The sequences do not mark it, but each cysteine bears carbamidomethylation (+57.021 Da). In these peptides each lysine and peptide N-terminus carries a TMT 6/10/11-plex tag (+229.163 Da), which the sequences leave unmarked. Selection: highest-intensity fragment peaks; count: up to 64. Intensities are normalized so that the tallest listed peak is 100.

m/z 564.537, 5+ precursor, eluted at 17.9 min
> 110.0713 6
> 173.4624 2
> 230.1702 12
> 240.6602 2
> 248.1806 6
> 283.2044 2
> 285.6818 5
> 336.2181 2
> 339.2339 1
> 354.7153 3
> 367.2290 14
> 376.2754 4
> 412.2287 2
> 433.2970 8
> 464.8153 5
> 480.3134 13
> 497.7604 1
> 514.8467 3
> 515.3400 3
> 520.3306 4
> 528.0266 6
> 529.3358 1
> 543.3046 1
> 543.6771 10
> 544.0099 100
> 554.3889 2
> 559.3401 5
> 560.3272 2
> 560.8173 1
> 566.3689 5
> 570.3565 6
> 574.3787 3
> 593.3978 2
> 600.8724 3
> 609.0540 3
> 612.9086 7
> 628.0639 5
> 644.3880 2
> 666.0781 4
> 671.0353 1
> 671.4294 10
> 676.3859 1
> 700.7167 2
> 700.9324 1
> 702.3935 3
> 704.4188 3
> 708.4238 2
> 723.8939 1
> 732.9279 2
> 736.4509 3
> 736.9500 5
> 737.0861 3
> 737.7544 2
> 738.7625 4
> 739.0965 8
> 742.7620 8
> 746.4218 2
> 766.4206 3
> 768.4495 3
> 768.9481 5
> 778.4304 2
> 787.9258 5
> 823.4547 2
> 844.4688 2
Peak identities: y1 +K at 376.2754, y3 +PT at 574.3787, y4 +P at 671.4294, y4++ at 336.2181, y5++ +K at 514.8467, y7++ +PV at 612.9086, y8+++ +K at 528.0266, y9+++ +D at 566.3689, y10+++ +Q at 609.0540, y11+++ +G at 628.0639, y12+++ +N at 666.0781, y13+++ +D at 704.4188, y14+++ +D at 742.7620, b1 +H at 367.2290, b2 +L at 480.3134, b2++ at 240.6602, b3 +L at 593.3978, b4 +D at 708.4238, b4++ at 354.7153, b5 +D at 823.4547, b5++ at 412.2287, b7++ +NG at 497.7604, a1 at 339.2339, int KPV at 554.3889, imm H at 110.0713, tag ion at 230.1702
Sequence: HLLDDNGQDKPVKPPTK [confident, 99%]
Monoisotopic mass: 2817.6524 Da
Share of listed intensity explained: 35%
Bond coverage: 14 of 16
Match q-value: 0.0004
Taxon: Homo sapiens
Order not fixed by the main ion series: P11-V12, P15-T16

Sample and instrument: The biological material was derived from Homo sapiens. The sample: material: sperm from semen; clinical group: normal. Digestion enzyme: trypsin. Fragmentation by HCD; spectra measured on Orbitrap Fusion.